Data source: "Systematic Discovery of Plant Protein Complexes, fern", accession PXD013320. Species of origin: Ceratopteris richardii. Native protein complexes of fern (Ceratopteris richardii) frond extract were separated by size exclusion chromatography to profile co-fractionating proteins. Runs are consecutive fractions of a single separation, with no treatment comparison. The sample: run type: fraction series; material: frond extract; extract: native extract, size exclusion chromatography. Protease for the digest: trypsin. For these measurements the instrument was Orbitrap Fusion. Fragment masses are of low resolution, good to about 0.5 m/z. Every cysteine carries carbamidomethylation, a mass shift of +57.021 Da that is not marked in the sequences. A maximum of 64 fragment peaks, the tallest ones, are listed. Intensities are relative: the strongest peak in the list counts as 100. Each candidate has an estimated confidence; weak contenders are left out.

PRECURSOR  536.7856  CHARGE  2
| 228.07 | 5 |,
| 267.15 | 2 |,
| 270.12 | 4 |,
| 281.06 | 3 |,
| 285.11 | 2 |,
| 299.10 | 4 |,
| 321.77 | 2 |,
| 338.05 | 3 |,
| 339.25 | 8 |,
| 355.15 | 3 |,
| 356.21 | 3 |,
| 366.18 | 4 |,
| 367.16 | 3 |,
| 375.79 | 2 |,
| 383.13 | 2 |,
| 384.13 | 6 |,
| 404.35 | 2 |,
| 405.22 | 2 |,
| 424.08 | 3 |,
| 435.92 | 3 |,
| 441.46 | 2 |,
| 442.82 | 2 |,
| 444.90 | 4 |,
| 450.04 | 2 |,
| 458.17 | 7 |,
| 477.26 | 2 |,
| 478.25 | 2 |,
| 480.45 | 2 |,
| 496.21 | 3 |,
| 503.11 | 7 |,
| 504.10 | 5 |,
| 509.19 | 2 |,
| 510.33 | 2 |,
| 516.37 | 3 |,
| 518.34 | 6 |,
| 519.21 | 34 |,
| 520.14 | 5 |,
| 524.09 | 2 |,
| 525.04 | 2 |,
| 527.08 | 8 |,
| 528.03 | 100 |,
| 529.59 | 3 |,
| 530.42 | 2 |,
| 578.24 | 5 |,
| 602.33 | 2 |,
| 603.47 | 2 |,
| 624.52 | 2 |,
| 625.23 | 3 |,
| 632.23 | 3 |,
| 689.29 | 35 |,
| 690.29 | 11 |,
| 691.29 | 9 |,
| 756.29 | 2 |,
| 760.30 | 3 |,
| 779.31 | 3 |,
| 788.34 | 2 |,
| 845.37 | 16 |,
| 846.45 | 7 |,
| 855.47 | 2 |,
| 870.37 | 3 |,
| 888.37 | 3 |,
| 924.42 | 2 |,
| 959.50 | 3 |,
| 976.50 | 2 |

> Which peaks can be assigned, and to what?
519.21: y5, 632.23: y6, 689.29: y7, 788.34: y8, 845.37: y9, 959.50: y10, 228.07: b2, 285.11: b3, 384.13: b4, 366.18: b4-H2O, 424.08: b5-NH3, 528.03: precursor-H2O²⁺, 520.14: y5 isotope, 690.29: y7 isotope, 846.45: y9 isotope

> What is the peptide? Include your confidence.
{"LNGVGLDGEAK": "99%"}